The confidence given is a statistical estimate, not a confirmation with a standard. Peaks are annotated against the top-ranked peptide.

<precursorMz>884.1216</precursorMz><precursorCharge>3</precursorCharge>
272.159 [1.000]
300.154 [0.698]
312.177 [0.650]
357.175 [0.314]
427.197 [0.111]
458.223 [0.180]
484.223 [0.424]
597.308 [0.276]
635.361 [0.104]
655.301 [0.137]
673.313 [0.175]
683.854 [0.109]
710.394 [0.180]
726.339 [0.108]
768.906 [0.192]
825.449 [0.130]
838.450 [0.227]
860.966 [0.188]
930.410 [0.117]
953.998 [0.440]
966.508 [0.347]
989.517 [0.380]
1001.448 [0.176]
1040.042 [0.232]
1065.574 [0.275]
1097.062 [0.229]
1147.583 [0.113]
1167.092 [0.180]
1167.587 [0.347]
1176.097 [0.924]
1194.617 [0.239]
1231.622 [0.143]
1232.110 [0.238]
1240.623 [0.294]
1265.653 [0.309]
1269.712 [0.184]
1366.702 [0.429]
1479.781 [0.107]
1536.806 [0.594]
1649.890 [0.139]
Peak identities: y2+ +HR (312.177), y4+ +GD (484.223), y5+ +L (597.308), y6+ +L (710.394), y7+ +Q (838.450), y8+ +Q (966.508), y9+ +V (1065.574), y10+ +E (1194.617), y11+ +A (1265.653), y12+ +T (1366.702), y12++ (683.854), y13+ +L (1479.781), y14+ +G (1536.806), y14++ (768.906), y15+ +I (1649.890), y15++ (825.449), y16++ +A (860.966), y18++ +GE (953.998), y19++ +A (989.517), y20++ +T (1040.042), y21++ +N (1097.062), y22++ +T (1147.583), y23++ +G (1176.097), y24++ +E (1240.623), b2+ +(cam)-IE (300.154), b3+ +G (357.175), b4+ +T (458.223), b6+ +NT (673.313), b9+ +AGE (930.410), b10+ +A (1001.448), y23-H2O++ (1167.092), y23-NH3++ (1167.587), y24-H2O++ (1231.622), y24-NH3++ (1232.110), b6-H2O+ (655.301), b7-H2O+ (726.339), a2+ (272.159)
Sequence: (cam)-IEGTNTAGEAIGLTAEVQQLLGDHR (confidence 85%); another sequence or form (confidence 15%)
Modified residues: carbamidomethylation on the N-terminus; Formula: C111H184N34O41; Monoisotopic mass: 2649.3358 Da; Explained intensity: 97%; Bond coverage: 21 of 24; Observed mass: 2649.343 Da

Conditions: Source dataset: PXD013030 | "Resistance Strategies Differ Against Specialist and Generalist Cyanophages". The sample: organism: Synechococcus; treatment: cyanophage infection. Digestion was done with trypsin. The peptide ions were fragmented by HCD; the mass spectrometer was Q Exactive.